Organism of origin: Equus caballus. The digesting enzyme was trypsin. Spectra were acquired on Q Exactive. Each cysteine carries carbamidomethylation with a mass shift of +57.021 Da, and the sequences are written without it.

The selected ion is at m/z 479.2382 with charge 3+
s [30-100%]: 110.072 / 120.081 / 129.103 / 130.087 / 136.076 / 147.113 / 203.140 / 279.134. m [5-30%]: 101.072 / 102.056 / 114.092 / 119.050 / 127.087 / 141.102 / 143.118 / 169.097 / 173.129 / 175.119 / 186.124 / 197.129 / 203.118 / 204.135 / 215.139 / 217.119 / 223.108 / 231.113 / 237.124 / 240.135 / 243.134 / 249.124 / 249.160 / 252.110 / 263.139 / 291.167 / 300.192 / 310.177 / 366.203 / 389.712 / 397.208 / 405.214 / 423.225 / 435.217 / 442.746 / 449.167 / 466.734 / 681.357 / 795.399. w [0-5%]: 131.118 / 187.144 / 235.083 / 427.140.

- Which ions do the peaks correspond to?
  E immonium	102.056
H immonium	110.072
F immonium	120.081
y1-H2O+	129.103
y1-NH3+	130.087
Y immonium	136.076
y1+	147.113
a2+	215.139
b2+	243.134
int NH	252.110
y2+	310.177
y3+	397.208
y8++	466.734
y6+	681.357
y7+	795.399

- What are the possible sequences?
  IEFNHNANVSYK
Reliability: 99%

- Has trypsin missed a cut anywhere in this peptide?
  None were missed.

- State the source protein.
  Complement factor H (CFH, F7E3H8), residues 777 to 788.